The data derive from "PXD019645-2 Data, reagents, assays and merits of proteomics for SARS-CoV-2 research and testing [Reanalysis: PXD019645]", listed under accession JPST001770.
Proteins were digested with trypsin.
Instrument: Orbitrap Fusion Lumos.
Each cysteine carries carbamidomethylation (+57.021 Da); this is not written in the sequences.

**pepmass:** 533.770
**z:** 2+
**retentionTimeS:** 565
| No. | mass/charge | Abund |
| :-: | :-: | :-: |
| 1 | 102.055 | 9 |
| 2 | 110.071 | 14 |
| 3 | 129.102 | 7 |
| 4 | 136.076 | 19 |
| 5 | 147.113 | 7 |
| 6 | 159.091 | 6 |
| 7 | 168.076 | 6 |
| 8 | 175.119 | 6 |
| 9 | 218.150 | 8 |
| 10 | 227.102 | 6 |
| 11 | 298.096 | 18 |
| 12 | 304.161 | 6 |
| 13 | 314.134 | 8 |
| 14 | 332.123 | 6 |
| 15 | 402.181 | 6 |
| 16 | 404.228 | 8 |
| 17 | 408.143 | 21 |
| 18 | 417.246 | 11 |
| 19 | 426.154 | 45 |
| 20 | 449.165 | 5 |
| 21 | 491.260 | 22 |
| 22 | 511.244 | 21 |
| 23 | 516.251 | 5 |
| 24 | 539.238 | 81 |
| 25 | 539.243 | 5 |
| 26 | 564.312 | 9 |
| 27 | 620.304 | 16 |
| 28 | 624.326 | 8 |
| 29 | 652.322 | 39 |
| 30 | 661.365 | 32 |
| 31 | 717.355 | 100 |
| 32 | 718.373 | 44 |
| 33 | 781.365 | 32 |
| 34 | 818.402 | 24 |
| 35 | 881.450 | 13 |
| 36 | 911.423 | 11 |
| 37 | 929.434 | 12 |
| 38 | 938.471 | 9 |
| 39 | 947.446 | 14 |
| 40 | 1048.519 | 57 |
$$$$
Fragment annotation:
175.119	y1 +R
304.161	y2 +E
417.246	y3 +L
564.312	y4 +F
661.365	y5 +P
881.450	y7 +YG
938.471	y8 +G
168.076	b2-H2O
332.123	b3-NH3
102.055	immonium E
136.076	immonium Y
Possible peptides:
1. QGYGPFLER, 99%
Elemental formula: C49H71N13O14 | Matched intensity: 16% | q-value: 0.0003